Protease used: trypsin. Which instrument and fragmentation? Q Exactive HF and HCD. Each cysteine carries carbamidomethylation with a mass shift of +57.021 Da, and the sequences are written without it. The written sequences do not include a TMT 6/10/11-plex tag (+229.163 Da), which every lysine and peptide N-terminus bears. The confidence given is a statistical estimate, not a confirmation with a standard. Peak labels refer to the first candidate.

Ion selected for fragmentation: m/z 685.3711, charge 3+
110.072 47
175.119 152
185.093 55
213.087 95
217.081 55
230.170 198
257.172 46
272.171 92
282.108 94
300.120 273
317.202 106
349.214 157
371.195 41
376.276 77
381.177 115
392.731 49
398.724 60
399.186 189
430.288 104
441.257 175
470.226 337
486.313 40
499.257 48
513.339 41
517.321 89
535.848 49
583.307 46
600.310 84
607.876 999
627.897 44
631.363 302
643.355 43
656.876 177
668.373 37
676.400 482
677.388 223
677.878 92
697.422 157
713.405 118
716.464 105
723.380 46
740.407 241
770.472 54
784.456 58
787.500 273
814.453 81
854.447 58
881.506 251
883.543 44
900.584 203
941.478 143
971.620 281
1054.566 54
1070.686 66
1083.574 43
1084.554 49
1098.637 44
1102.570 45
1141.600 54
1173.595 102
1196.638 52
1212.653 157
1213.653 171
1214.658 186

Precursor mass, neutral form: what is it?
M = (m/z − 1.00728) × 3 = 2053.091 Da.

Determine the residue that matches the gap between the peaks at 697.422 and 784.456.
Gap of 87.034 observed, consistent with residue mass 87.032 for serine (S).

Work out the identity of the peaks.
110.072 = Imm-H | 230.170 = whole tag | 257.172 = y2(2+) | 349.214 = y4(2+) | 376.276 = y1 | 392.731 = y5(2+) | 441.257 = y6(2+) | 513.339 = y2 | 697.422 = y4 | 713.405 = b5 | 784.456 = y5 | 814.453 = b6 | 881.506 = y6 | 1084.554 = b9-H2O | 1102.570 = b9 | 1173.595 = b10

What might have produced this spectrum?
PSADLTNSSAPSPSHK, 0.99

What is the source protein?
Serine/threonine-protein kinase MARK2 (Mark2, O08679), residues 379 to 394.

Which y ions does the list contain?
y1, y2, y4, y5 and y6.

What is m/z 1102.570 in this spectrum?
The ion at m/z 1102.570 is b9, corresponding to the first 9 residues (PSADLTNSS), charge 1+.

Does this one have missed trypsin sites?
No, none.